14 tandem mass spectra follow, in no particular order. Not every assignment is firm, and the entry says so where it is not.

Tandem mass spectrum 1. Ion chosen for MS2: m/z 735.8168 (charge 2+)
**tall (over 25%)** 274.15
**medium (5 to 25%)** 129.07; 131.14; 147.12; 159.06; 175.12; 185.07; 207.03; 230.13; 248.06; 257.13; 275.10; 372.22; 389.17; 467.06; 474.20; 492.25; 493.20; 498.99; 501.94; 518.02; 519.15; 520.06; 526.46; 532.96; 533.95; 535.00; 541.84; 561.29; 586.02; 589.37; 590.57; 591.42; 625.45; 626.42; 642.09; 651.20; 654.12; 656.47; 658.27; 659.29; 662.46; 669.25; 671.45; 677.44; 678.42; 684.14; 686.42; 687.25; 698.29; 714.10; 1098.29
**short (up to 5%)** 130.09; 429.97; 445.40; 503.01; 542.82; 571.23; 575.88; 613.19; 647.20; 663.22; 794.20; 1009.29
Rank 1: SANDSTVHS[+79.9663]PFTK (0.99)
Marked peaks: y1+ at 147.12 | y2+ at 248.06 | y4+ at 492.25 | b2+ at 159.06 | y1-H2O+ at 129.07 | y2-H2O+ at 230.13 | y4-H2O+ at 474.20 | y5-H3PO4+ at 561.29 | y6-H3PO4+ at 698.29 | b7-NH3+ at 658.27 | b8-H2O+ at 794.20 | a2+ at 131.14 | y4+ isotope at 493.20

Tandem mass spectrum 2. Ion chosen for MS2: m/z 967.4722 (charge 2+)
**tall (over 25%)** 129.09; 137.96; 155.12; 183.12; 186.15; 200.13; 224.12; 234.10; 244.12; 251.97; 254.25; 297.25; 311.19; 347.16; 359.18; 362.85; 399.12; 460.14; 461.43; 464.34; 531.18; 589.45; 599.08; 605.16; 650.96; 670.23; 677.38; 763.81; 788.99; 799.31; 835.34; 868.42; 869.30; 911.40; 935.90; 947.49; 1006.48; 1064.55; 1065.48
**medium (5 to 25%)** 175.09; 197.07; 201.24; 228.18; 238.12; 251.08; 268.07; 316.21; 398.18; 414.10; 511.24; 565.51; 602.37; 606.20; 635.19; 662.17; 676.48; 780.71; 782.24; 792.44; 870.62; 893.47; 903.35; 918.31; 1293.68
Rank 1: unknown

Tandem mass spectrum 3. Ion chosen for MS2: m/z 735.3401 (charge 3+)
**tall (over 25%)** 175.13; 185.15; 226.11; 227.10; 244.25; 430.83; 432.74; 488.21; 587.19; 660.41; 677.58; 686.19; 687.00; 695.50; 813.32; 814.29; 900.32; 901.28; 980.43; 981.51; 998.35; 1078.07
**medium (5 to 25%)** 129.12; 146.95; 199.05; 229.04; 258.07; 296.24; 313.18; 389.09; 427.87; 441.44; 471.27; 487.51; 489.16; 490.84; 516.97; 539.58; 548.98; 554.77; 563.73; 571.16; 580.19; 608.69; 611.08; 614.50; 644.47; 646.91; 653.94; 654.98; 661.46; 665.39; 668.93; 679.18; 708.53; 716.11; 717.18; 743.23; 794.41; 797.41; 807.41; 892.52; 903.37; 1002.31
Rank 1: not identified

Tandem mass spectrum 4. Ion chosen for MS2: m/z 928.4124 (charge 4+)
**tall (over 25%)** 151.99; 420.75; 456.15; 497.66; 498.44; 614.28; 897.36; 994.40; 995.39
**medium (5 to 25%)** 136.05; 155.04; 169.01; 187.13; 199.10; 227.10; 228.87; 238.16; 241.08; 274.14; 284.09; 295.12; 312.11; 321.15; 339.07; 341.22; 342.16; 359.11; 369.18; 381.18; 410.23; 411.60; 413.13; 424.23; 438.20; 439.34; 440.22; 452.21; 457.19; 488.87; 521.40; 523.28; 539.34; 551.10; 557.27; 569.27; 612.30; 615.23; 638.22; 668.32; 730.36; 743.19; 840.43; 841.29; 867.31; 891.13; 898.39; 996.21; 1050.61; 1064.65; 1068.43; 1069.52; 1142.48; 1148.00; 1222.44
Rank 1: none found

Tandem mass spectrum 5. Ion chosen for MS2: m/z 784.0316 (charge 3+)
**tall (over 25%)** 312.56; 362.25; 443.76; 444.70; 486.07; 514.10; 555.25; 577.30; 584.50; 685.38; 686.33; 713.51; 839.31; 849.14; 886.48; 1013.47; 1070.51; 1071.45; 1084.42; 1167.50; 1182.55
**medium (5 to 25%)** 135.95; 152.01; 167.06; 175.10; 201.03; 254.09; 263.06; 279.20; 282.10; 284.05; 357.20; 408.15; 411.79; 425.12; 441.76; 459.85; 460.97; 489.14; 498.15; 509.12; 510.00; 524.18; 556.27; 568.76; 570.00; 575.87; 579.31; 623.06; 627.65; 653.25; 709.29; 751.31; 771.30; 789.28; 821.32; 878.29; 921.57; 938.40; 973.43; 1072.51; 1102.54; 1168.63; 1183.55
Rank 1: RLSES[+79.9663]PVFDAPPSPPDSLSDR at M+1 (0.95)
Marked peaks: y1+ at 175.10 | y5+ at 577.30 | y7+ at 789.28 | y8+ at 886.48 | y8++ at 443.76 | y9+ at 973.43 | y10+ at 1070.51 | y11+ at 1167.50 | y11++ at 584.50 | y16++ at 849.14 | b3+ at 357.20 | b5+ at 653.25 | b7++ at 425.12 | b10+ at 1182.55 | b5-H3PO4+ at 555.25 | b9-H3PO4+ at 1013.47 | b17-H2O++ at 921.57 | y10+ isotope at 1071.45 | y11+ isotope at 1168.63 | b10+ isotope at 1183.55

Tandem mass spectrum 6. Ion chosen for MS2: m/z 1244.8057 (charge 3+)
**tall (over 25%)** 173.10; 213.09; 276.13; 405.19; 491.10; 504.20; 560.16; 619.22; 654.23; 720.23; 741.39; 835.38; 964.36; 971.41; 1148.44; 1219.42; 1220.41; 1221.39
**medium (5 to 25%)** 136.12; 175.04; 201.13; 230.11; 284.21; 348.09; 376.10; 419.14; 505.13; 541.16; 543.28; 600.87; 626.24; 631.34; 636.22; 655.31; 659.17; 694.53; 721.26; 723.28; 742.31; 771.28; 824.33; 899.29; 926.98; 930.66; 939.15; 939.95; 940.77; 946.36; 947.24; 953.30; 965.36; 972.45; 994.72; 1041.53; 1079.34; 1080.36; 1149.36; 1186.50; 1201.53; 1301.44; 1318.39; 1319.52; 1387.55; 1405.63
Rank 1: no confident match

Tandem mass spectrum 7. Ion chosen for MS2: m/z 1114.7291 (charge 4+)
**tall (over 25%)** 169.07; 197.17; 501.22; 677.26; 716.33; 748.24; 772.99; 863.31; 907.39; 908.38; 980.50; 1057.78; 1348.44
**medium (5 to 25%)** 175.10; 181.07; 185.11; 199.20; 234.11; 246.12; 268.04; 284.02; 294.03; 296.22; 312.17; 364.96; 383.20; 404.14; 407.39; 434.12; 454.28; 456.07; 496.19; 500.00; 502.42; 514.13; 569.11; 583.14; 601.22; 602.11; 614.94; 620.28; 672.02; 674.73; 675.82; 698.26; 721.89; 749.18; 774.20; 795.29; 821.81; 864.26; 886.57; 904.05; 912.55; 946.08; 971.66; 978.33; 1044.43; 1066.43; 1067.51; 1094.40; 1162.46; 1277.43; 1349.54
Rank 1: unknown

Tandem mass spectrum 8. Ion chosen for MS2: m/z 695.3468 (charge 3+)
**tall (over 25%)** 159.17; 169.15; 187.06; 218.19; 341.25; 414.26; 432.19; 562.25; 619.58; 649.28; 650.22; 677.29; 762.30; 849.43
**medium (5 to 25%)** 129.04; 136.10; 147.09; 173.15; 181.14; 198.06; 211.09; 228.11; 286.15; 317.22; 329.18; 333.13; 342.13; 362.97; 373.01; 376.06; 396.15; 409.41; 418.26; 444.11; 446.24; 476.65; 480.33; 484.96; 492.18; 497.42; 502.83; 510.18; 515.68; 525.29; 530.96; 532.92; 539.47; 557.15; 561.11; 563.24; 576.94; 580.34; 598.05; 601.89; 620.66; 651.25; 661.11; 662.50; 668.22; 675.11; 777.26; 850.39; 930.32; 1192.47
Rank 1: SVVQTT[+79.9663]PVAGSQSLSSGTVAK (0.75); or SVVQT[+79.9663]TPVAGSQSLSSGTVAK (0.15)
Marked peaks (first sequence): y1+ at 147.09 | y2+ at 218.19 | y3+ at 317.22 | y4+ at 418.26 | y6+ at 562.25 | y7+ at 649.28 | y8+ at 762.30 | y9+ at 849.43 | y11++ at 532.92 | y13+ at 1192.47 | b2+ at 187.06 | b3+ at 286.15 | b4+ at 414.26 | y1-H2O+ at 129.04 | y10-H2O++ at 480.33 | b2-H2O+ at 169.15 | b4-H2O+ at 396.15 | a6+ at 668.22 | a2+ or y3++ at 159.17 | y6+ isotope at 563.24 | y7+ isotope at 650.22 | y9+ isotope at 850.39

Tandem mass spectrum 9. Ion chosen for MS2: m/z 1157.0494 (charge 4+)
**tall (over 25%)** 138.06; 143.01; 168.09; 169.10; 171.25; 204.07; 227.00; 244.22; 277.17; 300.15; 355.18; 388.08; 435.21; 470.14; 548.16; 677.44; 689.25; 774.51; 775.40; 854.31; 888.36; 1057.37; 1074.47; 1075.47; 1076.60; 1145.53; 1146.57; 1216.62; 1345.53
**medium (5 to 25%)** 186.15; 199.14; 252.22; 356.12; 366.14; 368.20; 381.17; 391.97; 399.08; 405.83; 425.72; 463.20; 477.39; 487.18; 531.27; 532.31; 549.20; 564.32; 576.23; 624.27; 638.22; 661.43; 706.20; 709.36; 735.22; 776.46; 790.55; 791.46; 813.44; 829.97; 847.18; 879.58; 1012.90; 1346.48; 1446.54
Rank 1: no peptide assigned

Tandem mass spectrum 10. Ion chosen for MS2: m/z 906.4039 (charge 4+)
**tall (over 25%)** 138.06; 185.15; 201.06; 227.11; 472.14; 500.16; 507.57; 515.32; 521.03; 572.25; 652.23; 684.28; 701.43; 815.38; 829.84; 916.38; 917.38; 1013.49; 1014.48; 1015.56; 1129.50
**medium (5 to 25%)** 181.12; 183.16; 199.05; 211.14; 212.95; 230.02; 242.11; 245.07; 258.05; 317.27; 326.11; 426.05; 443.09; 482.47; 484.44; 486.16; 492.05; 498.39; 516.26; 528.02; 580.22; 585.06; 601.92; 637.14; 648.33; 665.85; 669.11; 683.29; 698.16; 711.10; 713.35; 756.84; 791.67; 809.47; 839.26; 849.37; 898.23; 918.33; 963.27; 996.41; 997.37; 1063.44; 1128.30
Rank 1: no reliable match

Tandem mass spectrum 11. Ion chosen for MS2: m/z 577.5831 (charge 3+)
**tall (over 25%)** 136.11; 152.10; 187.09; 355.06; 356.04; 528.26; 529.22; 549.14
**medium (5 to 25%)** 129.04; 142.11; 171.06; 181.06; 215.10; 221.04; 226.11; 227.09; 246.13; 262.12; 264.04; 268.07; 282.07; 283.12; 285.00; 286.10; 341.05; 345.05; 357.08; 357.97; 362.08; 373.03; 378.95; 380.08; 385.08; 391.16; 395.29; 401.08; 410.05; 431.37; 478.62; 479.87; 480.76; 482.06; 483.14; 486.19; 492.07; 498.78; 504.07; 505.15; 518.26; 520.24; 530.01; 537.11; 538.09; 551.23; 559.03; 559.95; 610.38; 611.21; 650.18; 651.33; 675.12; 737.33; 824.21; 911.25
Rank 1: LTPTT[+79.9663]PESSSTGTEDK (0.60); or LTPT[+79.9663]TPESSSTGTEDK (0.15); or LTPTTPES[+79.9663]SSTGTEDK (0.10); or LT[+79.9663]PTTPESSSTGTEDK (0.05)
Marked peaks (first sequence): y2+ at 262.12 | y3+ at 391.16 | y5+ at 549.14 | y6+ at 650.18 | y7+ at 737.33 | y8+ at 824.21 | y9+ at 911.25 | b2+ at 215.10 | y1-H2O+ at 129.04 | a2+ at 187.09 | y4+ or b10-H3PO4++ at 492.07

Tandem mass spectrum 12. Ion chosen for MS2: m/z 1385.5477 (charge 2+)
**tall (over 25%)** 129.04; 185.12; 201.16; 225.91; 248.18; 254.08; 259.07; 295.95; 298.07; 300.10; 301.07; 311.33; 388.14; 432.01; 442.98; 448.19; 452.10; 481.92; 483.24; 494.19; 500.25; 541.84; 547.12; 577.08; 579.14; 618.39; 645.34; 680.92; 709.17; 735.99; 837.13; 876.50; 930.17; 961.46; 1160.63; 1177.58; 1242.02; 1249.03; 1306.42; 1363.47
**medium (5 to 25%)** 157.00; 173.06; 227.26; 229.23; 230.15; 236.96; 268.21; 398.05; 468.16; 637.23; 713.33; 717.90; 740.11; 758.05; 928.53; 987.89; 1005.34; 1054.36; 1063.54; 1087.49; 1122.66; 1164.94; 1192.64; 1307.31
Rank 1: unassigned

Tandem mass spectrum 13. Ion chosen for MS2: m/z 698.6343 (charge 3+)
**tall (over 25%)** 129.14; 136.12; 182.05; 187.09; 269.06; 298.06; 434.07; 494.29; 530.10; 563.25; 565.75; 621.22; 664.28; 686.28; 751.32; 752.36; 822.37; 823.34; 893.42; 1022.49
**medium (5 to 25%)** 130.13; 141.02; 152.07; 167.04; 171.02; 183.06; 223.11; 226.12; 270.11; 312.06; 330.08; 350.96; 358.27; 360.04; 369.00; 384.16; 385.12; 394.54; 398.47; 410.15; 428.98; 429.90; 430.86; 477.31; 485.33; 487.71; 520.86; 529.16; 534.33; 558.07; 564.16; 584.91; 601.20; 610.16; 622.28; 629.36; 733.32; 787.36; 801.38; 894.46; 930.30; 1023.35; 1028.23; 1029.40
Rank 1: GT[+79.9663]SRPGT[+79.9663]PSAEAASTSSTLR (0.35); or GTS[+79.9663]RPGT[+79.9663]PSAEAASTSSTLR (0.35); or GTSRPGT[+79.9663]PS[+79.9663]AEAASTSSTLR (0.15); or GT[+79.9663]SRPGTPS[+79.9663]AEAASTSSTLR (0.05)
Marked peaks (first sequence): y5+ at 563.25 | y6+ at 664.28 | y7+ at 751.32 | y8+ at 822.37 | y9+ at 893.42 | y10+ at 1022.49 | b11++ at 601.20 | y7-H2O+ at 733.32 | b2-H3PO4+ at 141.02 | b4-H3PO4+ at 384.16 | b10-H3PO4++ at 487.71 | a3+ at 298.06 | y5+ isotope at 564.16 | y7+ isotope at 752.36 | y8+ isotope at 823.34 | y9+ isotope at 894.46 | y10+ isotope at 1023.35

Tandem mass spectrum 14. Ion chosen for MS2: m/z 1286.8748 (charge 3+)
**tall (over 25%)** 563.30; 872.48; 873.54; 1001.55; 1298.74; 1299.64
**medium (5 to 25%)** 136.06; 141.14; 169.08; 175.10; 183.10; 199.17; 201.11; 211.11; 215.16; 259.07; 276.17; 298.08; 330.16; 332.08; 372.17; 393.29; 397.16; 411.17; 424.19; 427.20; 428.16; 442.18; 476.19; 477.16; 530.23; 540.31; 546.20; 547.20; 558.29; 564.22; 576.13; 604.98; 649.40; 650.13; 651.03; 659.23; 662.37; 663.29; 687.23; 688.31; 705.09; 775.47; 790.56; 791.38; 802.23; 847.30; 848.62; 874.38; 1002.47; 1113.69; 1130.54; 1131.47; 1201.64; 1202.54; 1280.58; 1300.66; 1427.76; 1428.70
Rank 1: unassigned

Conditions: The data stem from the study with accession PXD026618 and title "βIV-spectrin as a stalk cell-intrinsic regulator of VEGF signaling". The sample originates from Mus musculus. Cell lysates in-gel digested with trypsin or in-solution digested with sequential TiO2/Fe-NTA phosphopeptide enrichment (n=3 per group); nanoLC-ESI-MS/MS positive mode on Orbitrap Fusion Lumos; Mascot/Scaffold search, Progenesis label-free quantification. Instrument | Orbitrap Fusion Lumos. The fragment scans are low resolution (about ±0.5 m/z).